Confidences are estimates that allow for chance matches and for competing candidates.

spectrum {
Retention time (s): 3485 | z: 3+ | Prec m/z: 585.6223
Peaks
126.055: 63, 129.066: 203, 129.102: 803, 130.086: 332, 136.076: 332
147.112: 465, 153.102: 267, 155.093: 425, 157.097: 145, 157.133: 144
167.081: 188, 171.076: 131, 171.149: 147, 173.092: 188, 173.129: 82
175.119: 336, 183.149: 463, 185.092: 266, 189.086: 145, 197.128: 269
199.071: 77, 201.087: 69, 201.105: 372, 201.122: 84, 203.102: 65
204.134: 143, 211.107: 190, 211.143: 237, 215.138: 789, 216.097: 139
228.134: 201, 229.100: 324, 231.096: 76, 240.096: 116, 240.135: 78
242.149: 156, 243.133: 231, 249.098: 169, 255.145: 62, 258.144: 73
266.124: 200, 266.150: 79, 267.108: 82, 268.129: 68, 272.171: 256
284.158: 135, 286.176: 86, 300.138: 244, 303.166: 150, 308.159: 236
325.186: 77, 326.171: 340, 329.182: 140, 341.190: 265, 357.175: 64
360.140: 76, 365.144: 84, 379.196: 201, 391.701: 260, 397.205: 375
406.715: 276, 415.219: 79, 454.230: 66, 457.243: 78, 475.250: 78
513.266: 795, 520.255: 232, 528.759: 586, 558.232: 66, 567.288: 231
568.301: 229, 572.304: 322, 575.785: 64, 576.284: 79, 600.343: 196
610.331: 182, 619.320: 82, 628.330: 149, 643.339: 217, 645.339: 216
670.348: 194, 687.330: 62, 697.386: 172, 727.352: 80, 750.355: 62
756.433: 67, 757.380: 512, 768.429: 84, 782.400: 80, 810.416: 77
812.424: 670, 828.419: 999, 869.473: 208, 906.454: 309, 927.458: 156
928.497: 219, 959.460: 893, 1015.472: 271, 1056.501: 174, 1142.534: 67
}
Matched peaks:
y1+: 175.119
a2+: 189.086
b2-H2O+: 199.071
y2-NH3+: 255.145
y2+: 272.171
y7++: 406.715
y5+: 600.343
y11-H2O++: 619.320
y11++: 628.330
b7+: 727.352
y7+: 812.424
b8+: 828.419
y8+: 927.458
y10+: 1142.534
Match: ESPSVLNTDPDAEKPR (99%)
Elemental formula: C73H119N21O29 | Share of listed intensity explained: 16% | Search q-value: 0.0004 | Organism: Mus musculus | Measured neutral mass: 1753.845 Da | Stretches of unproven order: E1-V5, P10-D11, A12-K14

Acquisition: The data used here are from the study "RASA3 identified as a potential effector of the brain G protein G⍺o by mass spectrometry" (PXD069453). The sample is from Mus musculus. Sample details: material: whole brain lysate immunoprecipitate; treatment: anti-Gαo IP, GTPγS; dose: 100 µM nucleotide; extract: gel plug in-gel tryptic digest. Proteins were subjected to digestion with trypsin. The measurements used Q Exactive Plus as the mass spectrometer and HCD for fragmentation.